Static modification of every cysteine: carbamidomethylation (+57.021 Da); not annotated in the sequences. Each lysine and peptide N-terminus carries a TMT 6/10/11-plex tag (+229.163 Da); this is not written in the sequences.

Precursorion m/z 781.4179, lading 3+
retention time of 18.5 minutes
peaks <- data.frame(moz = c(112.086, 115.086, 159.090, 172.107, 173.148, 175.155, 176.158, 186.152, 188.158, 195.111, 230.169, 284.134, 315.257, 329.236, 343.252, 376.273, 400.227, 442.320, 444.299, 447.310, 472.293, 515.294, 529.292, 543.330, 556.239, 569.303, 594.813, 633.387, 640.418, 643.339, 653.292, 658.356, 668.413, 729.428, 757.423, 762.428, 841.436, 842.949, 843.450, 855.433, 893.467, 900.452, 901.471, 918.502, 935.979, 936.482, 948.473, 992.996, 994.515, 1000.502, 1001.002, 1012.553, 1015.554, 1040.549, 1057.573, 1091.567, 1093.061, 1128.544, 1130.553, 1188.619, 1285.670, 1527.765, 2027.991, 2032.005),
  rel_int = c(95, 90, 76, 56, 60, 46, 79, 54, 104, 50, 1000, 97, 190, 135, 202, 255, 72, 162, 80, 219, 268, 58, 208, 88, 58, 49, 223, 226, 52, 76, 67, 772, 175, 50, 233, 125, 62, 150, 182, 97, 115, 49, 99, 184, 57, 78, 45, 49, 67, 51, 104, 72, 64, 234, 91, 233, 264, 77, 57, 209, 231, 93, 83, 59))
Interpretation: LEADVSGRPPPTMEWAK
Conf.: 99%
Could also be: -
Modified residues: only the fixed ones
Mass error: -8.0 ppm
Neutral mass: 2341.232 Da
Fragment matches:
- 376.273: y1
- 447.310: y2
- 633.387: y3
- 762.428: y4
- 893.467: y5
- 994.515: y6
- 1091.567: y7
- 1188.619: y8
- 594.813: y8++
- 1285.670: y9
- 643.339: y9++
- 842.949: y13++
- 935.979: y15++
- 1000.502: y16++
- 343.252: b1
- 472.293: b2
- 543.330: b3
- 658.356: b4
- 757.423: b5
- 901.471: b7
- 1057.573: b8
- 529.292: b8++
- 855.433: b14++
- 948.473: b15++
- 1040.549: b8-NH3
- 569.303: b9-NH3++
- 315.257: a1
- 444.299: a2
- 729.428: a5
- 195.111: PP internal
- 400.227: VSGR internal
- 556.239: PPTME internal
- 653.292: PPPTME internal
- 112.086: immonium R-NH3
- 159.090: immonium W
- 230.169: whole tag
- 843.450: y13++ 13C
- 936.482: y15++ 13C
- 1001.002: y16++ 13C

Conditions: Cleaved with trypsin. Precursor fragmentation: HCD.